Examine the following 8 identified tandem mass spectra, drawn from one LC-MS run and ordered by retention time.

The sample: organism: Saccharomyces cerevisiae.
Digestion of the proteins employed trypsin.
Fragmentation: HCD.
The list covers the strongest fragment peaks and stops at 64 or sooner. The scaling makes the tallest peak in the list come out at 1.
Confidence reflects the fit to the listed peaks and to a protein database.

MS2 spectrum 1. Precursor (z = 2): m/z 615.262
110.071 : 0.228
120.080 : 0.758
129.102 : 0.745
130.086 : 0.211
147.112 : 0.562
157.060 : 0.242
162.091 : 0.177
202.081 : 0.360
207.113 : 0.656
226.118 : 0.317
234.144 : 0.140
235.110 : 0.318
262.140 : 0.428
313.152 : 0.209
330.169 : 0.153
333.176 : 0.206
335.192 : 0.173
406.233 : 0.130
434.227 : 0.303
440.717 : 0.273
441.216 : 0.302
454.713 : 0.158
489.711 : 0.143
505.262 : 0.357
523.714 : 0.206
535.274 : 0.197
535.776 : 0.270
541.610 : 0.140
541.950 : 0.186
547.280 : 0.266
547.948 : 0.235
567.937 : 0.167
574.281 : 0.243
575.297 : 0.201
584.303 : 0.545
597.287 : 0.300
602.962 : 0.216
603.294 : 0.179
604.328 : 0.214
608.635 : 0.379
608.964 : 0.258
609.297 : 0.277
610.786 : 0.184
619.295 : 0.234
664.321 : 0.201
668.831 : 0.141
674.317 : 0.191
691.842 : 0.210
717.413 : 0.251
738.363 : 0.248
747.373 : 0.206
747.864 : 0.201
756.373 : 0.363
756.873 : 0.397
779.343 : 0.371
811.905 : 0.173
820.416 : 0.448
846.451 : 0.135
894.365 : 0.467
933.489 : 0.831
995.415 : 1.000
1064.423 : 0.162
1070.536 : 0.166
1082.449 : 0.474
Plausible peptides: {"FSTDDEEATSK": 0.99}
Calculated monoisotopic mass: 1228.5095 Da
Observed mass: 1228.509 Da
Marked peaks:
110.071 : 0.228 none
120.080 : 0.758 immonium F
129.102 : 0.745 y1-18
130.086 : 0.211 y1-17
147.112 : 0.562 y1
157.060 : 0.242 none
162.091 : 0.177 none
202.081 : 0.360 none
207.113 : 0.656 a2
226.118 : 0.317 none
234.144 : 0.140 y2
235.110 : 0.318 b2
262.140 : 0.428 none
313.152 : 0.209 none
330.169 : 0.153 none
333.176 : 0.206 none
335.192 : 0.173 y3
406.233 : 0.130 y4
434.227 : 0.303 none
440.717 : 0.273 none
441.216 : 0.302 none
454.713 : 0.158 none
489.711 : 0.143 none
505.262 : 0.357 none
523.714 : 0.206 none
535.274 : 0.197 y5
535.776 : 0.270 none
541.610 : 0.140 none
541.950 : 0.186 none
547.280 : 0.266 none
547.948 : 0.235 none
567.937 : 0.167 none
574.281 : 0.243 none
575.297 : 0.201 none
584.303 : 0.545 none
597.287 : 0.300 none
602.962 : 0.216 none
603.294 : 0.179 none
604.328 : 0.214 none
608.635 : 0.379 none
608.964 : 0.258 none
609.297 : 0.277 none
610.786 : 0.184 none
619.295 : 0.234 none
664.321 : 0.201 y6
668.831 : 0.141 none
674.317 : 0.191 none
691.842 : 0.210 none
717.413 : 0.251 none
738.363 : 0.248 none
747.373 : 0.206 none
747.864 : 0.201 none
756.373 : 0.363 none
756.873 : 0.397 none
779.343 : 0.371 y7
811.905 : 0.173 none
820.416 : 0.448 none
846.451 : 0.135 none
894.365 : 0.467 y8
933.489 : 0.831 none
995.415 : 1.000 y9
1064.423 : 0.162 y10-18
1070.536 : 0.166 none
1082.449 : 0.474 y10
Probably co-isolated: SNKETNPHSELVATADK (3+, m/z 614.31): b2 202.08 | y2 262.14 | y3 333.18 | y4 434.23 | y5 505.26 | y6 604.33 | y7 717.41 | y9 933.49

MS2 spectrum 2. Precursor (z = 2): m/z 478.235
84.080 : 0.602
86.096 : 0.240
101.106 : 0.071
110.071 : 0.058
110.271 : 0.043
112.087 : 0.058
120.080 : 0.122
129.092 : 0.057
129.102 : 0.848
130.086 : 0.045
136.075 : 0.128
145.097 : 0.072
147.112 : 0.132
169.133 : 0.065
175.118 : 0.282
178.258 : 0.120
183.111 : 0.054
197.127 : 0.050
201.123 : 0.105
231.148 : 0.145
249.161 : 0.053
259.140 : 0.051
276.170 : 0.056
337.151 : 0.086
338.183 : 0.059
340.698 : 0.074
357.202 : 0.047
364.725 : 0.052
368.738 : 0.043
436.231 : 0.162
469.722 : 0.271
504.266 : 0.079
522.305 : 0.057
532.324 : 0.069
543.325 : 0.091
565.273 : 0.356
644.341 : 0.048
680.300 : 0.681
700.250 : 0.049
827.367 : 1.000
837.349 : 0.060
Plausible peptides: {"KFDEFNR": 0.99}
Calculated monoisotopic mass: 954.4559 Da
Observed mass: 954.455 Da
Marked peaks:
84.080 : 0.602 immonium K-17
86.096 : 0.240 none
101.106 : 0.071 a1
110.071 : 0.058 none
110.271 : 0.043 none
112.087 : 0.058 immonium R-17
120.080 : 0.122 immonium F
129.092 : 0.057 none
129.102 : 0.848 none
130.086 : 0.045 none
136.075 : 0.128 none
145.097 : 0.072 none
147.112 : 0.132 none
169.133 : 0.065 none
175.118 : 0.282 y1
178.258 : 0.120 none
183.111 : 0.054 none
197.127 : 0.050 none
201.123 : 0.105 none
231.148 : 0.145 none
249.161 : 0.053 none
259.140 : 0.051 b2-17
276.170 : 0.056 b2
337.151 : 0.086 none
338.183 : 0.059 none
340.698 : 0.074 none
357.202 : 0.047 none
364.725 : 0.052 none
368.738 : 0.043 none
436.231 : 0.162 y3
469.722 : 0.271 prec-17^2
504.266 : 0.079 none
522.305 : 0.057 none
532.324 : 0.069 none
543.325 : 0.091 none
565.273 : 0.356 y4
644.341 : 0.048 none
680.300 : 0.681 y5
700.250 : 0.049 none
827.367 : 1.000 y6
837.349 : 0.060 none

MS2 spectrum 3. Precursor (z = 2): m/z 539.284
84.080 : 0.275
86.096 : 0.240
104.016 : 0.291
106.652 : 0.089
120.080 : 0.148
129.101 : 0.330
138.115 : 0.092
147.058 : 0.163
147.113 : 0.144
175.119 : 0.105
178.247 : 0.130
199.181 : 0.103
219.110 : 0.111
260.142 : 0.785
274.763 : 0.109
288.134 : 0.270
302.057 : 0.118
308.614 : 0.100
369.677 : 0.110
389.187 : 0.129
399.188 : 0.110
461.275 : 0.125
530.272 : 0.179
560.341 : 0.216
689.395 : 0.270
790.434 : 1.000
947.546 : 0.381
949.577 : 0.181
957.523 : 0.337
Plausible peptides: {"C[+71.0371]LTEVSNLK": 0.90}
Observed mass: 1076.553 Da
Marked peaks:
84.080 : 0.275 immonium K-17
86.096 : 0.240 immonium L/I
104.016 : 0.291 none
106.652 : 0.089 none
120.080 : 0.148 none
129.101 : 0.330 none
138.115 : 0.092 none
147.058 : 0.163 a1
147.113 : 0.144 y1
175.119 : 0.105 none
178.247 : 0.130 none
199.181 : 0.103 none
219.110 : 0.111 none
260.142 : 0.785 a2
274.763 : 0.109 none
288.134 : 0.270 b2
302.057 : 0.118 none
308.614 : 0.100 none
369.677 : 0.110 none
389.187 : 0.129 b3
399.188 : 0.110 none
461.275 : 0.125 y4
530.272 : 0.179 none
560.341 : 0.216 y5
689.395 : 0.270 y6
790.434 : 1.000 y7
947.546 : 0.381 none
949.577 : 0.181 none
957.523 : 0.337 none

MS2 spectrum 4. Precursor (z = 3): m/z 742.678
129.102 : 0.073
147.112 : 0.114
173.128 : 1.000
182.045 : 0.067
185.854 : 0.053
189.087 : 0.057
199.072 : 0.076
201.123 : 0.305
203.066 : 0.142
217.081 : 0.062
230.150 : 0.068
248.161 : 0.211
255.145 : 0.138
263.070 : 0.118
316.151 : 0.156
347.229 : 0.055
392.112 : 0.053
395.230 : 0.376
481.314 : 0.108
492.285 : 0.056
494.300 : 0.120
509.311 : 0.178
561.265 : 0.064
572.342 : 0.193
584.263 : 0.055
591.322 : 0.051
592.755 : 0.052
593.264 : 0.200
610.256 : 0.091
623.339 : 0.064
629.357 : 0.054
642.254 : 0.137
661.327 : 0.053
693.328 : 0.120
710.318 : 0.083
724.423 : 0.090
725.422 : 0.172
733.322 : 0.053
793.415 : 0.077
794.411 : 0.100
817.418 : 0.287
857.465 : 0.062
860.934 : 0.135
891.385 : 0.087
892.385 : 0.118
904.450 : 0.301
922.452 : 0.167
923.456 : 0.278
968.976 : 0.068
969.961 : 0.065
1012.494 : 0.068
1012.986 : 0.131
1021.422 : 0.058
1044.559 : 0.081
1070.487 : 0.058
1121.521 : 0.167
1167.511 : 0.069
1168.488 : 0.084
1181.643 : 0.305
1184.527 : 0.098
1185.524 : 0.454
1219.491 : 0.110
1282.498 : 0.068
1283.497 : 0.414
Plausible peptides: {"SDSESSPMSHPNLNLQQQAR": 0.90}
Calculated monoisotopic mass: 2225.0131 Da
Observed mass: 2225.012 Da
Marked peaks:
129.102 : 0.073 none
147.112 : 0.114 none
173.128 : 1.000 none
182.045 : 0.067 none
185.854 : 0.053 none
189.087 : 0.057 none
199.072 : 0.076 none
201.123 : 0.305 none
203.066 : 0.142 b2
217.081 : 0.062 none
230.150 : 0.068 none
248.161 : 0.211 none
255.145 : 0.138 none
263.070 : 0.118 none
316.151 : 0.156 none
347.229 : 0.055 none
392.112 : 0.053 none
395.230 : 0.376 none
481.314 : 0.108 none
492.285 : 0.056 none
494.300 : 0.120 none
509.311 : 0.178 none
561.265 : 0.064 none
572.342 : 0.193 none
584.263 : 0.055 none
591.322 : 0.051 y10^2
592.755 : 0.052 none
593.264 : 0.200 none
610.256 : 0.091 none
623.339 : 0.064 none
629.357 : 0.054 none
642.254 : 0.137 none
661.327 : 0.053 none
693.328 : 0.120 none
710.318 : 0.083 none
724.423 : 0.090 none
725.422 : 0.172 none
733.322 : 0.053 none
793.415 : 0.077 none
794.411 : 0.100 none
817.418 : 0.287 y14^2
857.465 : 0.062 y7
860.934 : 0.135 y15^2
891.385 : 0.087 none
892.385 : 0.118 none
904.450 : 0.301 y16^2
922.452 : 0.167 none
923.456 : 0.278 none
968.976 : 0.068 y17^2
969.961 : 0.065 none
1012.494 : 0.068 y18^2
1012.986 : 0.131 y18^2+i
1021.422 : 0.058 none
1044.559 : 0.081 none
1070.487 : 0.058 none
1121.521 : 0.167 none
1167.511 : 0.069 none
1168.488 : 0.084 none
1181.643 : 0.305 y10
1184.527 : 0.098 none
1185.524 : 0.454 none
1219.491 : 0.110 none
1282.498 : 0.068 none
1283.497 : 0.414 none

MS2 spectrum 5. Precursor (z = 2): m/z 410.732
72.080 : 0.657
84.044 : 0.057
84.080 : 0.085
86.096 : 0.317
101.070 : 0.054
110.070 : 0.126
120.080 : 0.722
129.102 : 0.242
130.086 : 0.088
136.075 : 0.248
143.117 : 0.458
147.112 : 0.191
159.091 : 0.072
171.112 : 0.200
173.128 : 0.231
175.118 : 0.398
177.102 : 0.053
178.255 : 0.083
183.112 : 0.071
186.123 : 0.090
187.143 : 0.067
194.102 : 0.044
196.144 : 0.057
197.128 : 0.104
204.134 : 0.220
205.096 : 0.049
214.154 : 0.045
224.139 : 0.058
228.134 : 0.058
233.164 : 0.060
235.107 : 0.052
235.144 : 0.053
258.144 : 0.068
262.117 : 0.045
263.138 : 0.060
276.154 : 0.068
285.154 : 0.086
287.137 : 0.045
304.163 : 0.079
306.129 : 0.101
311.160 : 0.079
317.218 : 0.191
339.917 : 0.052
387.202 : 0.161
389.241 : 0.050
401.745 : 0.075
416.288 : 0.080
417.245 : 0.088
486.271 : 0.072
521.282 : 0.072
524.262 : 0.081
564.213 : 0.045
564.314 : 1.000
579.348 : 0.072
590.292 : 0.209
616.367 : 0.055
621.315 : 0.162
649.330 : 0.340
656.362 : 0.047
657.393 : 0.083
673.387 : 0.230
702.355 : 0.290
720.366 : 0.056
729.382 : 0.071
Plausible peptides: {"FGNLLEK": 0.98}
Calculated monoisotopic mass: 819.4491 Da
Observed mass: 819.449 Da
Marked peaks:
72.080 : 0.657 none
84.044 : 0.057 immonium E-18
84.080 : 0.085 immonium K-17
86.096 : 0.317 immonium L/I
101.070 : 0.054 none
110.070 : 0.126 none
120.080 : 0.722 immonium F
129.102 : 0.242 y1-18
130.086 : 0.088 y1-17
136.075 : 0.248 none
143.117 : 0.458 none
147.112 : 0.191 y1
159.091 : 0.072 none
171.112 : 0.200 none
173.128 : 0.231 none
175.118 : 0.398 none
177.102 : 0.053 a2
178.255 : 0.083 none
183.112 : 0.071 none
186.123 : 0.090 none
187.143 : 0.067 none
194.102 : 0.044 none
196.144 : 0.057 none
197.128 : 0.104 none
204.134 : 0.220 none
205.096 : 0.049 b2
214.154 : 0.045 none
224.139 : 0.058 none
228.134 : 0.058 none
233.164 : 0.060 none
235.107 : 0.052 none
235.144 : 0.053 none
258.144 : 0.068 y2-18
262.117 : 0.045 none
263.138 : 0.060 none
276.154 : 0.068 y2
285.154 : 0.086 int GNL
287.137 : 0.045 none
304.163 : 0.079 none
306.129 : 0.101 none
311.160 : 0.079 none
317.218 : 0.191 none
339.917 : 0.052 none
387.202 : 0.161 none
389.241 : 0.050 y3
401.745 : 0.075 none
416.288 : 0.080 none
417.245 : 0.088 none
486.271 : 0.072 none
521.282 : 0.072 none
524.262 : 0.081 none
564.213 : 0.045 none
564.314 : 1.000 none
579.348 : 0.072 none
590.292 : 0.209 none
616.367 : 0.055 y5
621.315 : 0.162 none
649.330 : 0.340 none
656.362 : 0.047 y6-17
657.393 : 0.083 none
673.387 : 0.230 y6
702.355 : 0.290 none
720.366 : 0.056 none
729.382 : 0.071 none

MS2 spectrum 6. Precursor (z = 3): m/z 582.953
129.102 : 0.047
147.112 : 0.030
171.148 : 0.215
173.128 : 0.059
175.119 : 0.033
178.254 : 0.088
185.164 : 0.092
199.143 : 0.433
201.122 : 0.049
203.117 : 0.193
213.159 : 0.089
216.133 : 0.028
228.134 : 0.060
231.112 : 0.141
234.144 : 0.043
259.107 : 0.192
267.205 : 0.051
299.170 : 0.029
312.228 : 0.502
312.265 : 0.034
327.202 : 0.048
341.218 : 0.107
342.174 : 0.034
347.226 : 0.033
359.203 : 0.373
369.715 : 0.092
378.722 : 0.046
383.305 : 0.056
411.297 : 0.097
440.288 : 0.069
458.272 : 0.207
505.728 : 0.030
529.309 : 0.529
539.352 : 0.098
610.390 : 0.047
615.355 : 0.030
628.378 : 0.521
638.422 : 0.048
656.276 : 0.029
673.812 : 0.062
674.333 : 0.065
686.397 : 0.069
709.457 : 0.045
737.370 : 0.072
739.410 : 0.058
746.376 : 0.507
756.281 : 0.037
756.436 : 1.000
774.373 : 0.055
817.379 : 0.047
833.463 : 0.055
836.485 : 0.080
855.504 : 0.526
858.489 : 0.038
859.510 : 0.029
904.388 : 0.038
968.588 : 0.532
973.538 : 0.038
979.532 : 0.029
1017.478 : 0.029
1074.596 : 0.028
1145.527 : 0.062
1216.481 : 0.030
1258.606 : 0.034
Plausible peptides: {"LSSILQNEHDYWNK": 0.90}
Calculated monoisotopic mass: 1745.8373 Da
Observed mass: 1745.837 Da
Marked peaks:
129.102 : 0.047 y1-18
147.112 : 0.030 y1
171.148 : 0.215 none
173.128 : 0.059 a2
175.119 : 0.033 none
178.254 : 0.088 none
185.164 : 0.092 none
199.143 : 0.433 none
201.122 : 0.049 b2
203.117 : 0.193 none
213.159 : 0.089 none
216.133 : 0.028 none
228.134 : 0.060 none
231.112 : 0.141 none
234.144 : 0.043 none
259.107 : 0.192 none
267.205 : 0.051 none
299.170 : 0.029 none
312.228 : 0.502 none
312.265 : 0.034 none
327.202 : 0.048 none
341.218 : 0.107 none
342.174 : 0.034 none
347.226 : 0.033 none
359.203 : 0.373 none
369.715 : 0.092 none
378.722 : 0.046 none
383.305 : 0.056 none
411.297 : 0.097 none
440.288 : 0.069 none
458.272 : 0.207 none
505.728 : 0.030 none
529.309 : 0.529 none
539.352 : 0.098 none
610.390 : 0.047 none
615.355 : 0.030 none
628.378 : 0.521 none
638.422 : 0.048 none
656.276 : 0.029 none
673.812 : 0.062 y10^2
674.333 : 0.065 none
686.397 : 0.069 none
709.457 : 0.045 none
737.370 : 0.072 none
739.410 : 0.058 none
746.376 : 0.507 none
756.281 : 0.037 none
756.436 : 1.000 none
774.373 : 0.055 none
817.379 : 0.047 y13^2
833.463 : 0.055 none
836.485 : 0.080 none
855.504 : 0.526 none
858.489 : 0.038 none
859.510 : 0.029 none
904.388 : 0.038 none
968.588 : 0.532 none
973.538 : 0.038 none
979.532 : 0.029 none
1017.478 : 0.029 none
1074.596 : 0.028 none
1145.527 : 0.062 none
1216.481 : 0.030 none
1258.606 : 0.034 none
Probably co-isolated: VVLVQVAVPSR (2+, m/z 583.87): y1 175.12 | b2 199.14 | b3 312.23 | y3 359.20 | b4 411.30 | y4 458.27 | y5 529.31 | b5 539.35 | y6 628.38 | b6 638.42 | b7 709.46 | y7 756.44 | y8 855.50 | y9 968.59

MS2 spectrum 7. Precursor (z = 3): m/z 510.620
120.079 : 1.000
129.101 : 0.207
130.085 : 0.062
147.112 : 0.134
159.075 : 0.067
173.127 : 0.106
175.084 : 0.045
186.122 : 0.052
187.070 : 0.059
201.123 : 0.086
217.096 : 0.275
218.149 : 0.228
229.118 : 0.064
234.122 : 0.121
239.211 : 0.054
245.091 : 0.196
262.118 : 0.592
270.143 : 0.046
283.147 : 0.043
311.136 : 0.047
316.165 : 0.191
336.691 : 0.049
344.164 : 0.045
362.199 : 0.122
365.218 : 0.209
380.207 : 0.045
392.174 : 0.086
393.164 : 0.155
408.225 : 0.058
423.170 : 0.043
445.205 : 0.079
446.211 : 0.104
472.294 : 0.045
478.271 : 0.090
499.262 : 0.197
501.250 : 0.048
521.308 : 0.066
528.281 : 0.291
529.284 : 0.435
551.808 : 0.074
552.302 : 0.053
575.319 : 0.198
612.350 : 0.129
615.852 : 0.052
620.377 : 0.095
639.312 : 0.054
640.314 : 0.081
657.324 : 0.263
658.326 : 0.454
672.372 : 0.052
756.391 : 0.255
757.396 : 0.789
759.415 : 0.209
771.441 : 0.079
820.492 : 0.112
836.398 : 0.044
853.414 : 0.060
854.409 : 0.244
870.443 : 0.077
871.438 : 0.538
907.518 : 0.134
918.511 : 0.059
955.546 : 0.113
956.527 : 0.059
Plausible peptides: {"DAIKFPVFIHSQK": 0.99}
Calculated monoisotopic mass: 1528.8402 Da
Observed mass: 1528.838 Da
Marked peaks:
120.079 : 1.000 immonium F
129.101 : 0.207 y1-18
130.085 : 0.062 y1-17
147.112 : 0.134 y1
159.075 : 0.067 a2
173.127 : 0.106 none
175.084 : 0.045 none
186.122 : 0.052 none
187.070 : 0.059 b2
201.123 : 0.086 none
217.096 : 0.275 none
218.149 : 0.228 none
229.118 : 0.064 none
234.122 : 0.121 none
239.211 : 0.054 none
245.091 : 0.196 none
262.118 : 0.592 none
270.143 : 0.046 none
283.147 : 0.043 none
311.136 : 0.047 none
316.165 : 0.191 none
336.691 : 0.049 b6^2
344.164 : 0.045 none
362.199 : 0.122 y3
365.218 : 0.209 none
380.207 : 0.045 y6^2
392.174 : 0.086 none
393.164 : 0.155 none
408.225 : 0.058 none
423.170 : 0.043 none
445.205 : 0.079 none
446.211 : 0.104 none
472.294 : 0.045 int KFPV
478.271 : 0.090 y8^2
499.262 : 0.197 y4
501.250 : 0.048 none
521.308 : 0.066 none
528.281 : 0.291 none
529.284 : 0.435 none
551.808 : 0.074 y9^2
552.302 : 0.053 none
575.319 : 0.198 b5
612.350 : 0.129 y5
615.852 : 0.052 y10^2
620.377 : 0.095 none
639.312 : 0.054 none
640.314 : 0.081 none
657.324 : 0.263 none
658.326 : 0.454 none
672.372 : 0.052 b6
756.391 : 0.255 none
757.396 : 0.789 none
759.415 : 0.209 y6
771.441 : 0.079 b7
820.492 : 0.112 none
836.398 : 0.044 none
853.414 : 0.060 none
854.409 : 0.244 none
870.443 : 0.077 none
871.438 : 0.538 none
907.518 : 0.134 none
918.511 : 0.059 b8
955.546 : 0.113 y8
956.527 : 0.059 none

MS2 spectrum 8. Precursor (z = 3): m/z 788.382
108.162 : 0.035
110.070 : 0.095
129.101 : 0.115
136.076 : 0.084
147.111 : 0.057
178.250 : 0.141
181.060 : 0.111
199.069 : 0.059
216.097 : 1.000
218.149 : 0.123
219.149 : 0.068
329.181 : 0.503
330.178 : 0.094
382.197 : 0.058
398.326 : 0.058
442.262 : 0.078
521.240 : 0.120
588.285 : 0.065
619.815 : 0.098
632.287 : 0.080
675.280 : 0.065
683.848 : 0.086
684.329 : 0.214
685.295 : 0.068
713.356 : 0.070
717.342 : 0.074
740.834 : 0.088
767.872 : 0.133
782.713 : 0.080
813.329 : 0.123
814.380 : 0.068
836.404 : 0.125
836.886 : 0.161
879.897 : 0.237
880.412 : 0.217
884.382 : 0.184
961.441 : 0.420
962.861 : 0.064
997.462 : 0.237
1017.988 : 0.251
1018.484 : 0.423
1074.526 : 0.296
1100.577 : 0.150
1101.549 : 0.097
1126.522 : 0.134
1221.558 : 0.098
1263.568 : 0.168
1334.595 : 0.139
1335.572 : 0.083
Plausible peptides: {"SQLLYSHSLAHELAEYC[+71.0371]EAK": 0.90}
Observed mass: 2362.124 Da
Marked peaks:
108.162 : 0.035 none
110.070 : 0.095 immonium H
129.101 : 0.115 y1-18
136.076 : 0.084 immonium Y
147.111 : 0.057 y1
178.250 : 0.141 none
181.060 : 0.111 none
199.069 : 0.059 b2-17
216.097 : 1.000 b2
218.149 : 0.123 y2
219.149 : 0.068 none
329.181 : 0.503 b3
330.178 : 0.094 none
382.197 : 0.058 none
398.326 : 0.058 none
442.262 : 0.078 b4
521.240 : 0.120 y4
588.285 : 0.065 none
619.815 : 0.098 none
632.287 : 0.080 y10^2
675.280 : 0.065 none
683.848 : 0.086 b12^2
684.329 : 0.214 none
685.295 : 0.068 none
713.356 : 0.070 none
717.342 : 0.074 none
740.834 : 0.088 none
767.872 : 0.133 y13^2
782.713 : 0.080 prec-17^3
813.329 : 0.123 y6
814.380 : 0.068 none
836.404 : 0.125 y14^2
836.886 : 0.161 none
879.897 : 0.237 y15^2
880.412 : 0.217 none
884.382 : 0.184 y7
961.441 : 0.420 y16^2
962.861 : 0.064 none
997.462 : 0.237 y8
1017.988 : 0.251 y17^2
1018.484 : 0.423 y17^2+i
1074.526 : 0.296 y18^2
1100.577 : 0.150 b10
1101.549 : 0.097 none
1126.522 : 0.134 y9
1221.558 : 0.098 none
1263.568 : 0.168 y10
1334.595 : 0.139 y11
1335.572 : 0.083 none